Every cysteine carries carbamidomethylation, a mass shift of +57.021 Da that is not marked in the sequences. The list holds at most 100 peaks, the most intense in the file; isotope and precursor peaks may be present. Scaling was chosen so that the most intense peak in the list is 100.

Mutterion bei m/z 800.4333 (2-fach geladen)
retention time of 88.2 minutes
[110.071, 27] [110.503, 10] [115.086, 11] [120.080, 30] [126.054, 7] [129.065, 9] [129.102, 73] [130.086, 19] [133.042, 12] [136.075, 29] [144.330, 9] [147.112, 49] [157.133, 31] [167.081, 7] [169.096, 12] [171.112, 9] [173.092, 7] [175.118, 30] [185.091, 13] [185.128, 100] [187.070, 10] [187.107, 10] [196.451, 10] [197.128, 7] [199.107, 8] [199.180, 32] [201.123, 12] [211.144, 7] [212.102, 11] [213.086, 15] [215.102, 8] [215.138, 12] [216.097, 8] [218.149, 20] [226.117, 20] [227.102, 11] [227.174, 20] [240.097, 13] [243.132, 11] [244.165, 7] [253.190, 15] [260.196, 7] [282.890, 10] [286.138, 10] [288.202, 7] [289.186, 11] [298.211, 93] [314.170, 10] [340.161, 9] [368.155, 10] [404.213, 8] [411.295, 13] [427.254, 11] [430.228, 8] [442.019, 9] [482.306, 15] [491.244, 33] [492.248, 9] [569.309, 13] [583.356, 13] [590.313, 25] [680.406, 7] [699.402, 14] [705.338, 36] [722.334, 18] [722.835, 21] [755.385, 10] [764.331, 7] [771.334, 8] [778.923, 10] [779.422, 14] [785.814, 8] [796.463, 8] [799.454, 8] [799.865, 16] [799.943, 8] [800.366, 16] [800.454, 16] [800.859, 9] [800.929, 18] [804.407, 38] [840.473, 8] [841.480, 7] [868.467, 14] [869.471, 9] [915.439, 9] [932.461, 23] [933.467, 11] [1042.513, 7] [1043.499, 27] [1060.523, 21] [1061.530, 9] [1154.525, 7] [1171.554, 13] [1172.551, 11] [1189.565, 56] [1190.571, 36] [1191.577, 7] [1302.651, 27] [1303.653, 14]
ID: ALLIEQQVDVSDAAK (0.99)
Monoisotopic mass: 1598.8516 Da
Error: +0.3 ppm
Share of listed intensity explained: 58%
Backbone bonds with an ion: 13 of 14
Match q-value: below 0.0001
Protein: Ran GTPase-activating protein 1 (RANGAP1, A0A671W4I6)
Residues: 436-450
Organism: Sparus aurata
Stretches of unproven order: A1-L2
Explained peaks:
ion	m/z
y1-H2O	129.102
y1-NH3	130.086
y1	147.112
a2	157.133
VS-H2O internal	169.096
b2	185.128
DA internal	187.070
VS internal	187.107
LL-CO internal	199.180
y2-NH3	201.123
VD internal	215.102
IE-CO internal	215.138
y2	218.149
LL internal	227.174
IE internal	243.132
y3	289.186
b3	298.211
VDV internal	314.170
y4	404.213
b4	411.295
y5	491.244
y5 isotope	492.248
y6	590.313
y7	705.338
b7-NH3	779.422
y8	804.407
y9-NH3	915.439
y9	932.461
y9 isotope	933.467
y10-H2O	1042.513
y10-NH3	1043.499
y10	1060.523
y10 isotope	1061.530
y11-H2O	1171.554
y11-H2O isotope	1172.551
y11	1189.565
y11 isotope	1190.571
y11 2nd isotope	1191.577
y12	1302.651
y12 isotope	1303.653

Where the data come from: organism=Sparus aurata. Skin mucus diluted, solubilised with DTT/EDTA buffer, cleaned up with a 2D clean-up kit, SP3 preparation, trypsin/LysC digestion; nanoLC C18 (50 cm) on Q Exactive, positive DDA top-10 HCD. Recorded for this sample: material: skin mucus; treatment: hypoxia. Enzymatic digestion was performed using trypsin. The instrument was Q Exactive.